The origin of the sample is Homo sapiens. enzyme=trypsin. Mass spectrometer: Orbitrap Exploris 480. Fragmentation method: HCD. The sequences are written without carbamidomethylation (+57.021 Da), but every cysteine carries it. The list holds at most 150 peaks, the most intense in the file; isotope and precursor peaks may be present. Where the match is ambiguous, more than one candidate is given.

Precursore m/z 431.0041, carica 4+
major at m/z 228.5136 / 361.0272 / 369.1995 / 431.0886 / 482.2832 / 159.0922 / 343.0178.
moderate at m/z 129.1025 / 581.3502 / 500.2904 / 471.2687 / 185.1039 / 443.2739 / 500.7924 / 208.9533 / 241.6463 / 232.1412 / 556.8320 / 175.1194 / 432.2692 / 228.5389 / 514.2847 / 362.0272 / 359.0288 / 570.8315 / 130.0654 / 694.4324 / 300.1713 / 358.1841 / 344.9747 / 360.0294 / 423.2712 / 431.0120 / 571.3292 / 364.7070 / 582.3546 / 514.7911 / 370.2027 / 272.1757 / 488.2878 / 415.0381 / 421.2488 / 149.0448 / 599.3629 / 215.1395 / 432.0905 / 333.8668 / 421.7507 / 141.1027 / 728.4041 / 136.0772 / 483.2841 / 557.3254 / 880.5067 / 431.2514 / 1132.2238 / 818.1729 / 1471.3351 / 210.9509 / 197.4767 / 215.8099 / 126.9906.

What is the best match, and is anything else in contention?
RNSLKELWLVIHGR, almost certain

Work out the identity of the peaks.
y3	369.1995
y4	482.2832
imm(W)	159.0922
y5	581.3502
b4	471.2687
y3 2+	185.1039
a4	443.2739
y4 2+	241.6463
y2	232.1412
y1	175.1194
b8 2+	514.2847
b9 2+	570.8315
y6	694.4324
b3	358.1841
b9 2+ isotope	571.3292
b6 2+	364.7070
y5 isotope	582.3546
b8 2+ isotope	514.7911
y3 isotope	370.2027
b7 2+	421.2488
b5	599.3629
b7 2+ isotope	421.7507
b6	728.4041
b2 2+	136.0772
y4 isotope	483.2841
y7	880.5067

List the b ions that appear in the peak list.
b2, b3, b4, b5, b6, b7, b8 and b9.

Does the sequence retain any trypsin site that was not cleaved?
2: after R1 and K5.